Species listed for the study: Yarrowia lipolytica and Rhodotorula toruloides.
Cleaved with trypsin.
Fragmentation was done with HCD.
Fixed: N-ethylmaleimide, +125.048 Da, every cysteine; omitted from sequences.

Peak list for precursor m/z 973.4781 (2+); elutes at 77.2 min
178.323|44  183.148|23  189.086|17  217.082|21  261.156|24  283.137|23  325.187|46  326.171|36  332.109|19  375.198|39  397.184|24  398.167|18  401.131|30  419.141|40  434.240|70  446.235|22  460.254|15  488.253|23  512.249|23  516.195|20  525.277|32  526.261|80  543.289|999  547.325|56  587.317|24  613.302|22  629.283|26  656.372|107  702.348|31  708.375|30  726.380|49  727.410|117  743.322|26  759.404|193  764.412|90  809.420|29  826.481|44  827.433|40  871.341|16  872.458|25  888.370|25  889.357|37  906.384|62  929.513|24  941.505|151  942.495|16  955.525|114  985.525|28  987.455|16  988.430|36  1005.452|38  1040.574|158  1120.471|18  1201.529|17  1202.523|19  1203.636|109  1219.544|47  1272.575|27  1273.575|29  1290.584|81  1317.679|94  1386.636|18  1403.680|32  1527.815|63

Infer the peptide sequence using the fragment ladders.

Neutral mass 1944.942 Da (precursor m/z 973.4781, 2+).

y ladder as read from the C-terminus, with water plus a proton (19.018) as the base:
y2 261.156: +242.138 = maybe E + L/I, or K + N; order not shown
y3 375.198: +114.042 = N
y4 446.235: +71.037 = A
y5 543.289: +97.054 = P
y6 656.372: +113.083 = L/I
y7 727.410: +71.038 = A
y8 826.481: +99.071 = V
y9 941.505: +115.024 = D
y10 1040.574: +99.069 = V
y11 1203.636: +163.062 = Y
y12 1317.679: +114.043 = N
y14 1527.815: +210.136 = maybe L/I + P; order not shown
Spacing between the final y ion and MH+: 418.13 = residues left unassigned

Reading the b ions from the N-terminus, with a proton (1.007) as the start:
b2 217.082: +216.075 = maybe D + T, or E + S; order not shown
b3 332.109: +115.027 = D
b4 419.141: +87.032 = S
b5 516.195: +97.054 = P
b6 629.283: +113.088 = L/I
b7 743.322: +114.039 = N
b8 906.384: +163.062 = Y
b9 1005.452: +99.068 = V
b10 1120.471: +115.019 = D
b11 1219.544: +99.073 = V
b12 1290.584: +71.040 = A
b13 1403.680: +113.096 = L/I

Sequence with mass gaps: {216.075}DSPLNYVDVALPAN{242.138}. Mass does not tell L from I, so L stands for either.

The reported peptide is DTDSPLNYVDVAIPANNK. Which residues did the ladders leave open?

Gap 216.075 -> DT (216.075)
Gap 242.138 -> NK (242.138)
Whole peptide: calculated 1944.943 Da, measured 1944.942.

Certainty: 99%
Peaks accounted for:
543.289 → y(5)
1040.574 → y(10)
941.505 → y(9)
727.410 → y(7)
1203.636 → y(11)
656.372 → y(6)
1317.679 → y(12)
764.412 → y(14)++
1290.584 → b(12)
526.261 → y(5)-NH3
1527.815 → y(14)
906.384 → b(8)
1219.544 → b(11)
325.187 → internal-PLN
826.481 → y(8)
419.141 → b(4)
375.198 → y(3)
1005.452 → b(9)
889.357 → b(8)-NH3
988.430 → b(9)-NH3
1403.680 → b(13)
702.348 → internal-PLNYVD
401.131 → b(4)-H2O
1273.575 → b(12)-H2O 13C
1272.575 → b(12)-H2O
629.283 → b(6)
743.322 → b(7)
888.370 → b(8)-H2O
261.156 → y(2)
397.184 → internal-PANN
587.317 → internal-PLNYV
488.253 → internal-PLNY
446.235 → y(4)
217.082 → b(2)
516.195 → b(5)
1202.523 → b(11)-NH3
332.109 → b(3)
1386.636 → b(13)-NH3
1120.471 → b(10)
1201.529 → b(11)-H2O
189.086 → a(2)